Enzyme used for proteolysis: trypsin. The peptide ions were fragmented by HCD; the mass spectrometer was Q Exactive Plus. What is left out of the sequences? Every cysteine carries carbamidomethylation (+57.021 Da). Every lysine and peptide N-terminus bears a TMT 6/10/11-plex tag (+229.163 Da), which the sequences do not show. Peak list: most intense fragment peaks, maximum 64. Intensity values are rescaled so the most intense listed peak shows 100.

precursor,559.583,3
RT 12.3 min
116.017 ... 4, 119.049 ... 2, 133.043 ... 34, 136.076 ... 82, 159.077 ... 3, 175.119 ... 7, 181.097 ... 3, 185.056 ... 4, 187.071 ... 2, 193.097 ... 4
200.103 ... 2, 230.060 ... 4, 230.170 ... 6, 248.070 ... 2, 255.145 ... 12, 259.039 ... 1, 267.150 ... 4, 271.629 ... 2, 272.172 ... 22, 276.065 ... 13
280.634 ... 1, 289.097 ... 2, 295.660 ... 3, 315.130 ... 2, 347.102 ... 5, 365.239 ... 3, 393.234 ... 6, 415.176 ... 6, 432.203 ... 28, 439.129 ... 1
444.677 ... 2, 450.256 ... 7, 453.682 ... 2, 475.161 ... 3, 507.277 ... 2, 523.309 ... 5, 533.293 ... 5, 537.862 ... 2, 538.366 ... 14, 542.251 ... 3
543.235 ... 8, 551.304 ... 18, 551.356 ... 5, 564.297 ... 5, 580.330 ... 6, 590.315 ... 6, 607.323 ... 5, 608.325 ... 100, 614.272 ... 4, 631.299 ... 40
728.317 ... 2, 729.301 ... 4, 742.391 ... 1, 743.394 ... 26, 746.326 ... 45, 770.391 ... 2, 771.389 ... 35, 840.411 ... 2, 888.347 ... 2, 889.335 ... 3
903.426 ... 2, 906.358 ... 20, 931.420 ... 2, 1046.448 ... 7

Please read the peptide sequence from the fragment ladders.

Since the precursor at m/z 559.583 has charge 3+, its neutral mass is 1675.727 Da.

Beginning at water plus a proton (19.018), read the y ions from the C-terminus:
y1 175.119: +156.101 = R
y2 272.172: +97.053 = P
y3 432.203: +160.031 = C(+57.02)
y5 631.299: +199.096 = a gap that could be A + Q
y6 746.326: +115.027 = D
y7 906.358: +160.032 = C(+57.02)
Beyond the last y ion, up to the whole peptide (MH+): 770.38 = an unresolved gap

b series (read from the N-terminus; start 1.007, a proton):
b1 393.234: +392.227 = Y with the terminal +229.16
b2 450.256: +57.022 = G
b3 551.304: +101.048 = T
b4 608.325: +57.021 = G
b5 771.389: +163.064 = Y
b6 931.420: +160.031 = C(+57.02)
b7 1046.448: +115.028 = D

Together the steps give YGTGYCD(199.096 Da)CPR, with each open stretch written as its mass.

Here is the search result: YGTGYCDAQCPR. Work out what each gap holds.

199.096 = AQ (calculated 199.096)
Whole peptide: calculated 1675.729 Da, measured 1675.727.

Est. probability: 99%
Fragment annotation:
b4: 608.325
immonium Y: 136.076
y6: 746.326
y5: 631.299
b5: 771.389
immonium C(cam): 133.043
y3: 432.203
a5: 743.394
y2: 272.172
y7: 906.358
b3: 551.304
internal-CD: 276.065
y2-NH3: 255.145
y4-NH3: 543.235
y1: 175.119
b7: 1046.448
b2: 450.256
b4-H2O: 590.315
b1: 393.234
a4: 580.330
y3-NH3: 415.176
whole tag: 230.170
b3-H2O: 533.293
a3: 523.309
internal-CDA: 347.102
y5-NH3: 614.272
y6-NH3: 729.301
y4-H2O: 542.251
internal-GT: 159.077
internal-CDAQ: 475.161
y7-NH3: 889.335
a1: 365.239
y7-H2O: 888.347
internal-CD-CO: 248.070
internal-AQ: 200.103
internal-DAQ: 315.130
internal-DA: 187.071
y6-H2O: 728.317
b6: 931.420
y7^2: 453.682
internal-QC: 289.097
y7-H2O^2: 444.677
a6: 903.426
internal-YCD: 439.129
y4^2: 280.634